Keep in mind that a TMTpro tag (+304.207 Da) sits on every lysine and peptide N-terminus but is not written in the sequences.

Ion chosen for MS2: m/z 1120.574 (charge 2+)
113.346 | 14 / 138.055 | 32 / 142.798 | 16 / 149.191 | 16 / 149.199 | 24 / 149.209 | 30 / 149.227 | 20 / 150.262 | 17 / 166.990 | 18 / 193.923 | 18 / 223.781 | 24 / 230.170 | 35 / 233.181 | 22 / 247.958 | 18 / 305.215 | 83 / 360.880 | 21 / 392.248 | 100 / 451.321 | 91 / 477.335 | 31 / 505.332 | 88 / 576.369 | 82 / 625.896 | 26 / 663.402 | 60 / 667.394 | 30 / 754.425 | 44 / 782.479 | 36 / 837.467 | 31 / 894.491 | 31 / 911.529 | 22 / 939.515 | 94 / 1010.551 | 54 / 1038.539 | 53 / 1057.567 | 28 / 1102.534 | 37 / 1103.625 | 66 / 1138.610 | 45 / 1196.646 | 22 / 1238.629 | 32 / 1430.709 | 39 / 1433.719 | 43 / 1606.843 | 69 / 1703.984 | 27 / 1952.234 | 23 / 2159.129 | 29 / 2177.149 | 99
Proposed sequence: SLASFEAQGSGM(ox)SSEK
Confidence: very high, 99%
Modified residues: oxidation on M12 | Elemental formula: C82[13C]14H156N20[15N]4O34S | Share of listed intensity explained: 52% | Bond coverage: 10 of 15 | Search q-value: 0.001 | Protein match: Protein ITPRID2 (Itprid2, Q922B9) | Position in protein: 664-679 | Taxon: Mus musculus | Observed mass: 2239.133 Da
Explained peaks:
113.346 | 14 ? / 138.055 | 32 ? / 142.798 | 16 ? / 149.191 | 16 ? / 149.199 | 24 ? / 149.209 | 30 ? / 149.227 | 20 ? / 150.262 | 17 ? / 166.990 | 18 ? / 193.923 | 18 ? / 223.781 | 24 ? / 230.170 | 35 ? / 233.181 | 22 ? / 247.958 | 18 ? / 305.215 | 83 whole tag / 360.880 | 21 ? / 392.248 | 100 b1 / 451.321 | 91 y1 / 477.335 | 31 a2 / 505.332 | 88 b2 / 576.369 | 82 b3 / 625.896 | 26 ? / 663.402 | 60 b4 / 667.394 | 30 y3 / 754.425 | 44 y4 / 782.479 | 36 ? / 837.467 | 31 y5-CH4SO / 894.491 | 31 y6-CH4SO / 911.529 | 22 ? / 939.515 | 94 b6 / 1010.551 | 54 b7 / 1038.539 | 53 y8-CH4SO / 1057.567 | 28 ? / 1102.534 | 37 y8 / 1103.625 | 66 ? / 1138.610 | 45 b8 / 1196.646 | 22 ? / 1238.629 | 32 ? / 1430.709 | 39 ? / 1433.719 | 43 ? / 1606.843 | 69 ? / 1703.984 | 27 ? / 1952.234 | 23 ? / 2159.129 | 29 ? / 2177.149 | 99 ?

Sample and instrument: Sample species: Mus musculus. Proteolysis: trypsin. The instrument in this experiment was Orbitrap Fusion Lumos.